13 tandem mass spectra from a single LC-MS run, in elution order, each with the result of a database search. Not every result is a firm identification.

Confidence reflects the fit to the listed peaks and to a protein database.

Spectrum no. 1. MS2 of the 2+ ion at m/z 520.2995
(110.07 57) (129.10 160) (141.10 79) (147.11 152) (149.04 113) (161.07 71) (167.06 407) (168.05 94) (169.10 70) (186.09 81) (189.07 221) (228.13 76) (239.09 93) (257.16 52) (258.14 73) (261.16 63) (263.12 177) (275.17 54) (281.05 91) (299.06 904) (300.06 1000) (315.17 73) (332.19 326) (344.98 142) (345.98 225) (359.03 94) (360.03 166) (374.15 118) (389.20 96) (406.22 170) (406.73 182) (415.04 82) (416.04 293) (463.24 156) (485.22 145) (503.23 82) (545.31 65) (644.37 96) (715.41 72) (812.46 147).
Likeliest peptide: INPAVANAAAK (probable, 90%)
Modified residues: none | Elemental formula: C45H78N14O14
What each peak is:
(110.07 57)(?) (129.10 160)(y1-H2O) (141.10 79)(?) (147.11 152)(y1) (149.04 113)(?) (161.07 71)(?) (167.06 407)(?) (168.05 94)(?) (169.10 70)(?) (186.09 81)(?) (189.07 221)(?) (228.13 76)(b2) (239.09 93)(?) (257.16 52)(?) (258.14 73)(?) (261.16 63)(?) (263.12 177)(?) (275.17 54)(?) (281.05 91)(?) (299.06 904)(?) (300.06 1000)(?) (315.17 73)(?) (332.19 326)(?) (344.98 142)(?) (345.98 225)(?) (359.03 94)(?) (360.03 166)(?) (374.15 118)(?) (389.20 96)(?) (406.22 170)(?) (406.73 182)(y9²⁺) (415.04 82)(?) (416.04 293)(?) (463.24 156)(?) (485.22 145)(?) (503.23 82)(?) (545.31 65)(y6) (644.37 96)(y7) (715.41 72)(y8) (812.46 147)(y9).

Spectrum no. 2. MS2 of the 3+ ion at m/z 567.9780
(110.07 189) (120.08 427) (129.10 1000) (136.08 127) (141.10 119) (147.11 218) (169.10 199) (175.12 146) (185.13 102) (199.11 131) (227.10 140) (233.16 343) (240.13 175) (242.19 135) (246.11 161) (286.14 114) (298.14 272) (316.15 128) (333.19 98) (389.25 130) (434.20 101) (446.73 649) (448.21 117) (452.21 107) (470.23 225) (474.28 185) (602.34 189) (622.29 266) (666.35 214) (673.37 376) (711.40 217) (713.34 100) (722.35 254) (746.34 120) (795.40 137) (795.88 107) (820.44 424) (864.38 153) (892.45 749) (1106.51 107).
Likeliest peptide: LKPAATEVPENYK[GG]K (secure, 99%)
Modified residues: a diglycine remnant of ubiquitin on K13 | Elemental formula: C76H124N20O24
What each peak is:
(110.07 189)(?) (120.08 427)(?) (129.10 1000)(y1-H2O) (136.08 127)(imm Y) (141.10 119)(?) (147.11 218)(y1) (169.10 199)(?) (175.12 146)(?) (185.13 102)(?) (199.11 131)(?) (227.10 140)(?) (233.16 343)(?) (240.13 175)(int. PAA) (242.19 135)(b2) (246.11 161)(?) (286.14 114)(?) (298.14 272)(?) (316.15 128)(?) (333.19 98)(?) (389.25 130)(y2) (434.20 101)(?) (446.73 649)(y6²⁺) (448.21 117)(?) (452.21 107)(?) (470.23 225)(int. PAATE) (474.28 185)(?) (602.34 189)(?) (622.29 266)(?) (666.35 214)(y4) (673.37 376)(?) (711.40 217)(b7) (713.34 100)(?) (722.35 254)(?) (746.34 120)(int. PENYK[GG]) (795.40 137)(y5) (795.88 107)(?) (820.44 424)(?) (864.38 153)(?) (892.45 749)(y6) (1106.51 107)(?).

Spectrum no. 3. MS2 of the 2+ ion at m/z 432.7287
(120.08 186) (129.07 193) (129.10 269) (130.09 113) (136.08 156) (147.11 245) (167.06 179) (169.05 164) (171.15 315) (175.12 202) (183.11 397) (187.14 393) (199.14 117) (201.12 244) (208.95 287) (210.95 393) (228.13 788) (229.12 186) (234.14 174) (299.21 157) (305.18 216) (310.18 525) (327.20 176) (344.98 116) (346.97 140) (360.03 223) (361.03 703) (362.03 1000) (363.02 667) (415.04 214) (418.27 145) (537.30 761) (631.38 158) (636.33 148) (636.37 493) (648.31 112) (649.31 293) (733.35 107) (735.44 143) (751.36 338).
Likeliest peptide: LDSMLASK (secure, 99%)
Modified residues: none | Elemental formula: C36H65N9O13S
What each peak is:
(120.08 186)(?) (129.07 193)(?) (129.10 269)(y1-H2O) (130.09 113)(y1-NH3) (136.08 156)(?) (147.11 245)(y1) (167.06 179)(?) (169.05 164)(?) (171.15 315)(?) (175.12 202)(?) (183.11 397)(?) (187.14 393)(?) (199.14 117)(?) (201.12 244)(a2) (208.95 287)(?) (210.95 393)(?) (228.13 788)(?) (229.12 186)(b2) (234.14 174)(y2) (299.21 157)(?) (305.18 216)(y3) (310.18 525)(?) (327.20 176)(?) (344.98 116)(?) (346.97 140)(?) (360.03 223)(?) (361.03 703)(?) (362.03 1000)(?) (363.02 667)(?) (415.04 214)(?) (418.27 145)(y4) (537.30 761)(?) (631.38 158)(?) (636.33 148)(?) (636.37 493)(?) (648.31 112)(?) (649.31 293)(?) (733.35 107)(y7-H2O) (735.44 143)(?) (751.36 338)(y7).
Another precursor seems to contribute: GAVVGAVYK [z=2] - b2 129.07, b3 228.13, y2 310.18, b4 327.20, y5 537.30, y6 636.37, y7 735.44

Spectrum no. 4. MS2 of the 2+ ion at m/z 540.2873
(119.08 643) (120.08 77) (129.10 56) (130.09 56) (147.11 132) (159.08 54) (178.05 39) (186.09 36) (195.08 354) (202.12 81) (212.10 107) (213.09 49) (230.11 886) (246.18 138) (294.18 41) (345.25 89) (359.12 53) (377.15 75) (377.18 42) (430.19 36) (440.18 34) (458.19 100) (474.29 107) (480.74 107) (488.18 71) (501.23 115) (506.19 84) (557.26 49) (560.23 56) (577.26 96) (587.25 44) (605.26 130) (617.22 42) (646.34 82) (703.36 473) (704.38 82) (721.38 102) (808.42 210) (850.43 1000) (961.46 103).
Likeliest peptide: TGLSGTSLTSR (probable, 90%)
Modified residues: none | Elemental formula: C43H78N14O18
What each peak is:
(119.08 643)(?) (120.08 77)(?) (129.10 56)(?) (130.09 56)(?) (147.11 132)(?) (159.08 54)(b2) (178.05 39)(?) (186.09 36)(?) (195.08 354)(?) (202.12 81)(?) (212.10 107)(?) (213.09 49)(?) (230.11 886)(?) (246.18 138)(?) (294.18 41)(?) (345.25 89)(?) (359.12 53)(?) (377.15 75)(?) (377.18 42)(?) (430.19 36)(?) (440.18 34)(?) (458.19 100)(?) (474.29 107)(?) (480.74 107)(?) (488.18 71)(?) (501.23 115)(?) (506.19 84)(?) (557.26 49)(?) (560.23 56)(?) (577.26 96)(?) (587.25 44)(?) (605.26 130)(?) (617.22 42)(?) (646.34 82)(y6-H2O) (703.36 473)(y7-H2O) (704.38 82)(?) (721.38 102)(y7) (808.42 210)(y8) (850.43 1000)(?) (961.46 103)(?).
Another precursor seems to contribute: TQFGGDEVVK [z=2] - y1 147.11, b2 230.11, y2 246.18, y3 345.25, b3 377.18, y4 474.29, y8 850.43

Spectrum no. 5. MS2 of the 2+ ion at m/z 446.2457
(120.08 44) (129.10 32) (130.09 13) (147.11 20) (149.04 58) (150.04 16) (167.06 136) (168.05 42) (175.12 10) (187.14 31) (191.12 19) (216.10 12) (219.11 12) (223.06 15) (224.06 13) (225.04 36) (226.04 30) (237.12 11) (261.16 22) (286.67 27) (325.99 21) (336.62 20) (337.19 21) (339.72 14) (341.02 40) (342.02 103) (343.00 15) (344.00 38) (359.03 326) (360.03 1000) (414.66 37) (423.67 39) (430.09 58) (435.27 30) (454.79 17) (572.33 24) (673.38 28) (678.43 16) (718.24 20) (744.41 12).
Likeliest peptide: FATHFIR (probable, 90%)
Modified residues: none | Elemental formula: C43H62N12O9
What each peak is:
(120.08 44)(imm F) (129.10 32)(?) (130.09 13)(?) (147.11 20)(?) (149.04 58)(?) (150.04 16)(?) (167.06 136)(?) (168.05 42)(?) (175.12 10)(y1) (187.14 31)(?) (191.12 19)(a2) (216.10 12)(?) (219.11 12)(b2) (223.06 15)(?) (224.06 13)(?) (225.04 36)(?) (226.04 30)(?) (237.12 11)(?) (261.16 22)(?) (286.67 27)(y4²⁺) (325.99 21)(?) (336.62 20)(?) (337.19 21)(y5²⁺) (339.72 14)(?) (341.02 40)(?) (342.02 103)(?) (343.00 15)(?) (344.00 38)(?) (359.03 326)(?) (360.03 1000)(?) (414.66 37)(?) (423.67 39)(?) (430.09 58)(?) (435.27 30)(y3) (454.79 17)(?) (572.33 24)(y4) (673.38 28)(y5) (678.43 16)(?) (718.24 20)(?) (744.41 12)(y6).

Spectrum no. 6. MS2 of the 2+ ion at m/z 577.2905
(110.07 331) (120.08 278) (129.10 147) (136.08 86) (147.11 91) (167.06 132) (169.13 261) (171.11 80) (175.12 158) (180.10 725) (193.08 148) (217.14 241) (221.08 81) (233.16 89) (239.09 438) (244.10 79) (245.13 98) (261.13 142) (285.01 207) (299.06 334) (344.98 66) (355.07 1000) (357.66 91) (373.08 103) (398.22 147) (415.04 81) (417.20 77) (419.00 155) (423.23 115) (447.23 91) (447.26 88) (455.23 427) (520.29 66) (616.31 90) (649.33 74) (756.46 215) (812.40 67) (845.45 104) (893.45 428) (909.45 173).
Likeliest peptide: LM[Oxidation]PFEK[GG]MK (probable, 90%)
Modified residues: oxidation on M2 and a diglycine remnant of ubiquitin on K6 | Elemental formula: C51H84N12O14S2
What each peak is:
(110.07 331)(?) (120.08 278)(imm F) (129.10 147)(y1-H2O) (136.08 86)(?) (147.11 91)(y1) (167.06 132)(?) (169.13 261)(?) (171.11 80)(?) (175.12 158)(?) (180.10 725)(?) (193.08 148)(?) (217.14 241)(?) (221.08 81)(?) (233.16 89)(?) (239.09 438)(?) (244.10 79)(?) (245.13 98)(?) (261.13 142)(b2) (285.01 207)(?) (299.06 334)(?) (344.98 66)(?) (355.07 1000)(?) (357.66 91)(?) (373.08 103)(?) (398.22 147)(?) (415.04 81)(?) (417.20 77)(?) (419.00 155)(?) (423.23 115)(?) (447.23 91)(y6²⁺) (447.26 88)(?) (455.23 427)(?) (520.29 66)(y3) (616.31 90)(?) (649.33 74)(y4) (756.46 215)(?) (812.40 67)(?) (845.45 104)(?) (893.45 428)(y6) (909.45 173)(?).

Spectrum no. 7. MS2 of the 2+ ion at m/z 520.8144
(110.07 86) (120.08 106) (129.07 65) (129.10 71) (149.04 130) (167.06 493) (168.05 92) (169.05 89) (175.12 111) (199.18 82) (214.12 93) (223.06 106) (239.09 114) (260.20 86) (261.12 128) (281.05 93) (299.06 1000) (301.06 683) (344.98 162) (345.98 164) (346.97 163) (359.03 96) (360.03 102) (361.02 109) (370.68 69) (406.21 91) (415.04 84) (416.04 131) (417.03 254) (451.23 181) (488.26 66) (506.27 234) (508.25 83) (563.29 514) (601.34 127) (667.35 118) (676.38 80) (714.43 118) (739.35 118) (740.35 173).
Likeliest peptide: AAALLLQGGAR (probable, 90%)
Modified residues: none | Elemental formula: C45H81N15O13
What each peak is:
(110.07 86)(?) (120.08 106)(?) (129.07 65)(?) (129.10 71)(?) (149.04 130)(?) (167.06 493)(?) (168.05 92)(?) (169.05 89)(?) (175.12 111)(y1) (199.18 82)(?) (214.12 93)(b3) (223.06 106)(?) (239.09 114)(?) (260.20 86)(?) (261.12 128)(?) (281.05 93)(?) (299.06 1000)(?) (301.06 683)(?) (344.98 162)(?) (345.98 164)(?) (346.97 163)(?) (359.03 96)(?) (360.03 102)(?) (361.02 109)(?) (370.68 69)(?) (406.21 91)(?) (415.04 84)(?) (416.04 131)(?) (417.03 254)(?) (451.23 181)(?) (488.26 66)(y5) (506.27 234)(?) (508.25 83)(?) (563.29 514)(?) (601.34 127)(y6) (667.35 118)(?) (676.38 80)(?) (714.43 118)(y7) (739.35 118)(?) (740.35 173)(?).

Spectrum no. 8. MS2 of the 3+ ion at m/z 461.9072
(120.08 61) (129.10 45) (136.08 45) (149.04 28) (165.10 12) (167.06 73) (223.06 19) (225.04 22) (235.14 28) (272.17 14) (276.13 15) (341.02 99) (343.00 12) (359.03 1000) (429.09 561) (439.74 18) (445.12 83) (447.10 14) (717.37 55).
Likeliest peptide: YVEFKPVMNTR (uncertain, 60%)
What each peak is:
(120.08 61)(imm F) (129.10 45)(?) (136.08 45)(imm Y) (149.04 28)(?) (165.10 12)(?) (167.06 73)(?) (223.06 19)(?) (225.04 22)(?) (235.14 28)(a2) (272.17 14)(?) (276.13 15)(?) (341.02 99)(?) (343.00 12)(?) (359.03 1000)(?) (429.09 561)(?) (439.74 18)(?) (445.12 83)(?) (447.10 14)(?) (717.37 55)(y6).

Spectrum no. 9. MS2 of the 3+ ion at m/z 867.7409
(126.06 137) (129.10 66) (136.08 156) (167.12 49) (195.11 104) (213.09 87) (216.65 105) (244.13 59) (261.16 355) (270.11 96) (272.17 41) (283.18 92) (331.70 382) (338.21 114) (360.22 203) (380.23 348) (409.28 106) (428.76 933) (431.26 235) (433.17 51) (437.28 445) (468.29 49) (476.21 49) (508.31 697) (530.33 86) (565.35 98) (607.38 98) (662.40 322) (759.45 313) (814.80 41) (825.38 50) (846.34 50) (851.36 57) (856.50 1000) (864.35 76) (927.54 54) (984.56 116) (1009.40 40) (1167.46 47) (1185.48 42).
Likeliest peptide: SSGPSGGGGGYYSAGPDYGAPPPPPVPR (probable, 90%)
Modified residues: none | Elemental formula: C116H165N31O38
What each peak is:
(126.06 137)(?) (129.10 66)(?) (136.08 156)(imm Y) (167.12 49)(int. PP-CO) (195.11 104)(int. PP) (213.09 87)(int. PD) (216.65 105)(?) (244.13 59)(?) (261.16 355)(?) (270.11 96)(int. GPD) (272.17 41)(y2) (283.18 92)(y5²⁺) (331.70 382)(y6²⁺) (338.21 114)(?) (360.22 203)(?) (380.23 348)(y7²⁺) (409.28 106)(?) (428.76 933)(y8²⁺) (431.26 235)(?) (433.17 51)(int. GPDY) (437.28 445)(?) (468.29 49)(y4) (476.21 49)(?) (508.31 697)(?) (530.33 86)(?) (565.35 98)(y5) (607.38 98)(?) (662.40 322)(y6) (759.45 313)(y7) (814.80 41)(?) (825.38 50)(?) (846.34 50)(b11-H2O) (851.36 57)(?) (856.50 1000)(y8) (864.35 76)(b11) (927.54 54)(y9) (984.56 116)(y10) (1009.40 40)(b12-H2O) (1167.46 47)(b14-H2O) (1185.48 42)(b14).

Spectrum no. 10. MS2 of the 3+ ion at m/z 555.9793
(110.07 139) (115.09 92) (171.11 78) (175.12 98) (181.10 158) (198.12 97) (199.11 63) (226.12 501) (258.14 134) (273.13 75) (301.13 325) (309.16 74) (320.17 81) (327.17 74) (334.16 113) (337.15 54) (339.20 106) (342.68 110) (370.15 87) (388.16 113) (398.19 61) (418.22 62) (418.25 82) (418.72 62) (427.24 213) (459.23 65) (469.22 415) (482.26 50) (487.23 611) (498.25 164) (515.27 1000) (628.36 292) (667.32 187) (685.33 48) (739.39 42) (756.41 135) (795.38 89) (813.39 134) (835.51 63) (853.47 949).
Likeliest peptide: TPPYVTATPEVIHLK (uncertain, 60%)
What each peak is:
(110.07 139)(imm H) (115.09 92)(?) (171.11 78)(a2) (175.12 98)(?) (181.10 158)(b2-H2O) (198.12 97)(?) (199.11 63)(b2) (226.12 501)(?) (258.14 134)(?) (273.13 75)(?) (301.13 325)(?) (309.16 74)(?) (320.17 81)(?) (327.17 74)(?) (334.16 113)(?) (337.15 54)(?) (339.20 106)(?) (342.68 110)(?) (370.15 87)(?) (388.16 113)(?) (398.19 61)(?) (418.22 62)(?) (418.25 82)(y7²⁺) (418.72 62)(?) (427.24 213)(?) (459.23 65)(?) (469.22 415)(?) (482.26 50)(?) (487.23 611)(?) (498.25 164)(?) (515.27 1000)(?) (628.36 292)(?) (667.32 187)(?) (685.33 48)(?) (739.39 42)(?) (756.41 135)(?) (795.38 89)(?) (813.39 134)(?) (835.51 63)(y7) (853.47 949)(?).
Another precursor seems to contribute: HYSVPTQPQIPGWR [z=3] - y1 175.12, b2 301.13, b3 388.16, y3 418.22, b4 487.23, y4 515.27, y5 628.36, b6 685.33, y6 756.41, b7 813.39, y7 853.47

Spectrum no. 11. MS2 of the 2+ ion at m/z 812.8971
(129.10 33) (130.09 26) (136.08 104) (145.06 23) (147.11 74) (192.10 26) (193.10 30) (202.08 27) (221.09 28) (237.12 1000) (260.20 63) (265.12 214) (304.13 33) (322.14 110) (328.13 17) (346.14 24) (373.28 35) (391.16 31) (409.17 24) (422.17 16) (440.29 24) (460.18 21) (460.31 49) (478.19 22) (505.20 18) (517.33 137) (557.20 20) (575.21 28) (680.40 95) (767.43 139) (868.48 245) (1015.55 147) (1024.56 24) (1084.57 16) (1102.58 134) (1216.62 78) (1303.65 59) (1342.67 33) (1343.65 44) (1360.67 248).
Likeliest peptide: TYGSNSFTSYGSLLK (secure, 99%)
Modified residues: none | Elemental formula: C73H109N17O25
What each peak is:
(129.10 33)(y1-H2O) (130.09 26)(y1-NH3) (136.08 104)(imm Y) (145.06 23)(int. GS) (147.11 74)(y1) (192.10 26)(?) (193.10 30)(int. YG-CO) (202.08 27)(int. SN) (221.09 28)(int. YG) (237.12 1000)(a2) (260.20 63)(y2) (265.12 214)(b2) (304.13 33)(b3-H2O) (322.14 110)(b3) (328.13 17)(?) (346.14 24)(int. GSNS) (373.28 35)(y3) (391.16 31)(b4-H2O) (409.17 24)(b4) (422.17 16)(int. YGSN) (440.29 24)(?) (460.18 21)(?) (460.31 49)(y4) (478.19 22)(?) (505.20 18)(b5-H2O) (517.33 137)(y5) (557.20 20)(?) (575.21 28)(?) (680.40 95)(y6) (767.43 139)(y7) (868.48 245)(y8) (1015.55 147)(y9) (1024.56 24)(?) (1084.57 16)(y10-H2O) (1102.58 134)(y10) (1216.62 78)(y11) (1303.65 59)(y12) (1342.67 33)(y13-H2O) (1343.65 44)(y13-NH3) (1360.67 248)(y13).

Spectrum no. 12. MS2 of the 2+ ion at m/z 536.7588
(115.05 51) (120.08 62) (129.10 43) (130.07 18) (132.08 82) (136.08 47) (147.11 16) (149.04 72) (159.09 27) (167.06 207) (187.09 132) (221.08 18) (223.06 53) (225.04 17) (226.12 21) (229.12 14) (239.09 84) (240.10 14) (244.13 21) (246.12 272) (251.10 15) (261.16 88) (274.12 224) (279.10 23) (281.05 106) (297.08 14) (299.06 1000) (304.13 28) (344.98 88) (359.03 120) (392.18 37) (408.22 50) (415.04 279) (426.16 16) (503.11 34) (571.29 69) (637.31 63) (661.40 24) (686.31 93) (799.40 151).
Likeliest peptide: SWIDYFNK (secure, 99%)
Modified residues: none | Elemental formula: C52H69N11O14
What each peak is:
(115.05 51)(?) (120.08 62)(imm F) (129.10 43)(y1-H2O) (130.07 18)(?) (132.08 82)(?) (136.08 47)(imm Y) (147.11 16)(y1) (149.04 72)(?) (159.09 27)(imm W) (167.06 207)(?) (187.09 132)(?) (221.08 18)(?) (223.06 53)(?) (225.04 17)(?) (226.12 21)(?) (229.12 14)(?) (239.09 84)(?) (240.10 14)(?) (244.13 21)(y2-NH3) (246.12 272)(a2) (251.10 15)(?) (261.16 88)(y2) (274.12 224)(b2) (279.10 23)(?) (281.05 106)(?) (297.08 14)(?) (299.06 1000)(?) (304.13 28)(?) (344.98 88)(?) (359.03 120)(?) (392.18 37)(int. IDY) (408.22 50)(y3) (415.04 279)(?) (426.16 16)(int. DYF) (503.11 34)(?) (571.29 69)(y4) (637.31 63)(?) (661.40 24)(?) (686.31 93)(y5) (799.40 151)(y6).

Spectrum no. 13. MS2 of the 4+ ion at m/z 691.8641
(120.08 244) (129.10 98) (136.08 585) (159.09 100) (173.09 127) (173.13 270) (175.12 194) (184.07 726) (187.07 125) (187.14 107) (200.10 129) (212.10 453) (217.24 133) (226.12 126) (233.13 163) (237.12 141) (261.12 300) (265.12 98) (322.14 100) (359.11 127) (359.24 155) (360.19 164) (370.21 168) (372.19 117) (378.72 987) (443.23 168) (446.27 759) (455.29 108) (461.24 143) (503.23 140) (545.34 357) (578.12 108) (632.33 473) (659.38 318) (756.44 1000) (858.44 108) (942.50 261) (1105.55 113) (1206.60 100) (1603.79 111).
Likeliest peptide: ATAQMLK[GG]LVEPYVTYGEPNVSAIR (secure, 99%)
Modified residues: a diglycine remnant of ubiquitin on K7 | Elemental formula: C123H198N32O38S
What each peak is:
(120.08 244)(?) (129.10 98)(?) (136.08 585)(imm Y) (159.09 100)(?) (173.09 127)(b2) (173.13 270)(?) (175.12 194)(y1) (184.07 726)(?) (187.07 125)(int. GE) (187.14 107)(?) (200.10 129)(int. AQ) (212.10 453)(int. PN) (217.24 133)(?) (226.12 126)(b3-H2O) (233.13 163)(int. PY-CO) (237.12 141)(int. TY-CO) (261.12 300)(int. PY) (265.12 98)(int. TY) (322.14 100)(int. TYG) (359.11 127)(?) (359.24 155)(y3) (360.19 164)(int. PYV) (370.21 168)(y7-NH3²⁺) (372.19 117)(b4) (378.72 987)(y7²⁺) (443.23 168)(?) (446.27 759)(y4) (455.29 108)(int. K[GG]LV) (461.24 143)(int. PYVT) (503.23 140)(b5) (545.34 357)(y5) (578.12 108)(?) (632.33 473)(?) (659.38 318)(y6) (756.44 1000)(y7) (858.44 108)(b7) (942.50 261)(y9) (1105.55 113)(y10) (1206.60 100)(y11) (1603.79 111)(?).

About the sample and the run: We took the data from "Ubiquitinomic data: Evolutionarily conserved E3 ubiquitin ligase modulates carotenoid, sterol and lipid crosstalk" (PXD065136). The sample was obtained from Phaffia rhodozyma. Recorded for this sample: strain: CBS 6938; genotype: wild type; material: cells; time: 12 h culture; extract: K-ε-GG ubiquitin remnant peptide enrichment. Protease: trypsin. The mass spectrometer used was Q Exactive HF-X, with HCD as the fragmentation method.